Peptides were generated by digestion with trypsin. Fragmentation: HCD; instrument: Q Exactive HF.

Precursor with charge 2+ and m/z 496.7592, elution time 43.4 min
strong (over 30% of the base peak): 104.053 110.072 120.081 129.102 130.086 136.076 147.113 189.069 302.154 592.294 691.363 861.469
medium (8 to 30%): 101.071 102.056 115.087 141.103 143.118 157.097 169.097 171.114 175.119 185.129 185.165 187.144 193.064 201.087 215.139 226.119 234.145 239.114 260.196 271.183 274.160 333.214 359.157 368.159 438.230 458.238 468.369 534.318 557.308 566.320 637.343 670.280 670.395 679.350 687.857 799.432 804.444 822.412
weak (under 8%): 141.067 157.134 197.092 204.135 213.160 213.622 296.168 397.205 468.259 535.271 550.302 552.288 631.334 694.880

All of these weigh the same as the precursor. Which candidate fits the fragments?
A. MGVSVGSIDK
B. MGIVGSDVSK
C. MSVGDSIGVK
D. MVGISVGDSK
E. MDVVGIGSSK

B
Count of matched b and y ions: 4 for A, 10 for B, 2 for C, 4 for D and 3 for E.

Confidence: 0.99
Explained peaks: 104.053 -> M immonium | 129.102 -> y1-H2O | 130.086 -> y1-NH3 | 143.118 -> internal GI-CO | 147.113 -> y1 | 157.097 -> internal VG | 171.114 -> internal GI | 185.165 -> internal IV-CO | 189.069 -> b2 | 213.160 -> internal IV | 234.145 -> y2 | 274.160 -> a3 | 302.154 -> b3 | 333.214 -> y3 | 359.157 -> internal VGSD | 535.271 -> y5 | 592.294 -> y6 | 691.363 -> y7 | 804.444 -> y8 | 861.469 -> y9